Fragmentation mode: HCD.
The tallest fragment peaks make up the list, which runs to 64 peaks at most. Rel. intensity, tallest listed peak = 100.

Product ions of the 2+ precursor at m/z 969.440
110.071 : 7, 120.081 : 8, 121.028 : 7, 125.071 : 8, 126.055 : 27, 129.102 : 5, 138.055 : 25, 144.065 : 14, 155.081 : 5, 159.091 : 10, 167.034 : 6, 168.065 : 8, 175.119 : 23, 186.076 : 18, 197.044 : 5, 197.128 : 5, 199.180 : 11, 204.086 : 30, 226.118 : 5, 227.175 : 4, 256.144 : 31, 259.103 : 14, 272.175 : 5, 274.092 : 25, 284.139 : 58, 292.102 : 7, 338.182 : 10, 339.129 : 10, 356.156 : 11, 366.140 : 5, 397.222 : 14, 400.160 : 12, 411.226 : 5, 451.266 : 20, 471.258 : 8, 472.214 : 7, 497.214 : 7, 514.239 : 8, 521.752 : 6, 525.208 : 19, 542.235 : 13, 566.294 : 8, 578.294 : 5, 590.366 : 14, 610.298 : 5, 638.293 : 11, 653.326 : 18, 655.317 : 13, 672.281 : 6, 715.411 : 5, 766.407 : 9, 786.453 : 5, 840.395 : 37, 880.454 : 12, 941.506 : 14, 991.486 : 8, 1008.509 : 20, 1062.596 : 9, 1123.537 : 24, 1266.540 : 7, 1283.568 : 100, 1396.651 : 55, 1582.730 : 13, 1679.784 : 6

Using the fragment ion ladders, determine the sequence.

Precursor: m/z 969.440; charge: 2+; neutral mass: 1936.865 Da.

Series: y; read from: C-terminus; start: water plus a proton (19.018):
y1 175.119: +156.101 = R
y2 338.182: +163.063 = Y
y3 451.266: +113.084 = L/I
y4 566.294: +115.028 = D
y5 653.326: +87.032 = S
y6 766.407: +113.081 = L/I
y7 880.454: +114.047 = N
y8 1008.509: +128.055 = Q
y9 1123.537: +115.028 = D
y10 1283.568: +160.031 = C(+57.02)
y11 1396.651: +113.083 = L/I
y12 1582.730: +186.079 = W
y13 1679.784: +97.054 = P
From the final y ion to the full peptide (MH+): 258.09 = a mass that would fit E + E

Take a proton (1.007) as the start and read the b series from the N-terminus:
b(n) 259.103: +258.096 = a mass that would fit E + E
b(n) 356.156: +97.053 = P
b(n) 542.235: +186.079 = W
b(n) 655.317: +113.082 = L/I

Partial sequence: <gap 258.096>PWLC[+57.0215]DQNLSDLYR. Any L could be I.

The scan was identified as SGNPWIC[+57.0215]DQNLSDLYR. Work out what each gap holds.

258.096 = SGN (calculated 258.096)
Total: 1936.874 Da calculated, 1936.865 Da from the precursor.

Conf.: very high, 99%
Fragment assignments:
159.091: imm W
175.119: y1
256.144: internal-PW-CO
259.103: b3
284.139: internal-PW
338.182: y2
339.129: b4-NH3
356.156: b4
397.222: internal-PWI
451.266: y3
514.239: a5
525.208: b5-NH3
542.235: b5
566.294: y4
638.293: b6-NH3
653.326: y5
655.317: b6
672.281: internal-PWIC[+57.0215]D
766.407: y6
840.395: y13++
880.454: y7
991.486: y8-NH3
1008.509: y8
1123.537: y9
1266.540: y10-NH3
1283.568: y10
1396.651: y11
1582.730: y12
1679.784: y13